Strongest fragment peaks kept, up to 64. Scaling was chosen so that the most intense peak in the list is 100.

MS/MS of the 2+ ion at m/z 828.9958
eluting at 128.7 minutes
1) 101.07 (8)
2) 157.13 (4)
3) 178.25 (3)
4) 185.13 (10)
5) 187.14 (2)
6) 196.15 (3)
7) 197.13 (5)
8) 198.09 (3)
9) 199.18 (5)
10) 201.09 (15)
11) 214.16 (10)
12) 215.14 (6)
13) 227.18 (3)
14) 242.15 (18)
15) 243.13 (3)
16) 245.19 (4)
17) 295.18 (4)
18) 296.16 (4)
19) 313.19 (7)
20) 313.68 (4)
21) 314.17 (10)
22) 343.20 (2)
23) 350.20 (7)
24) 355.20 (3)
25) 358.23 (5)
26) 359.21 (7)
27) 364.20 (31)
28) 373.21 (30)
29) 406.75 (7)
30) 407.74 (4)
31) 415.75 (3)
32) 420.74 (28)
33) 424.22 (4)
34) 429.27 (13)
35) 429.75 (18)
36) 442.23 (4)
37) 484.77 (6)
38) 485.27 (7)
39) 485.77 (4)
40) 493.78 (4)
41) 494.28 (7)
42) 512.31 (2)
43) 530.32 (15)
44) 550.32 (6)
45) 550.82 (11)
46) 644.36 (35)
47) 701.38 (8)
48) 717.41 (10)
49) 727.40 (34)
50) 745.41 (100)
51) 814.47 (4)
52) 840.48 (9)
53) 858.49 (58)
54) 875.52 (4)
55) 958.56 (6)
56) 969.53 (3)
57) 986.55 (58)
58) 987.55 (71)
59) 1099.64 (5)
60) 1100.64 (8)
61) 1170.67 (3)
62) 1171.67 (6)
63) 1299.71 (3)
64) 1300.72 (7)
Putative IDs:
1. [TMT6plex]-GAATNTIQIAELLL | 0.99
Chemical formula: C71[13C]4H130N17[15N]O23; Calculated monoisotopic mass: 1655.9661 Da; Backbone bonds with an ion: 11 of 13; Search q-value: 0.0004; Protein match: Aspartate-semialdehyde dehydrogenase (asd, B8FQZ0); Residues: 316-329; Protein's organism: Desulfitobacterium hafniense; Order not shown by the fragments: G1-A2
Interpreted peaks: 245.19 y2, 358.23 b2, 429.27 b3, 530.32 b4, 644.36 b5, 745.41 b6, 858.49 b7, 986.55 b8, 1099.64 b9, 1170.67 b10, 1299.71 b11, 227.18 y2-H2O, 512.31 b4-H2O, 727.40 b6-H2O, 840.48 b7-H2O, 969.53 b8-NH3, 717.41 a6, 958.56 a8, 157.13 int(IA-CO), 185.13 int(IA), 187.14 int(TI-CO), 197.13 int(TI-H2O), 201.09 int(AE), 214.16 int(IQ-CO), 215.14 int(TI), 242.15 int(IQ), 243.13 int(EL), 296.16 int(IAE-H2O), 313.19 int(QIA), 314.17 int(IAE), 343.20 int(TIQ), 442.23 int(QIAE), 101.07 imm Q, 987.55 b8 13C

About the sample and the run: Species sampled: Desulfitobacterium hafniense DCB-2. Proteins were proteolysed with trypsin. Precursors were fragmented using HCD; instrument: Orbitrap Fusion Lumos.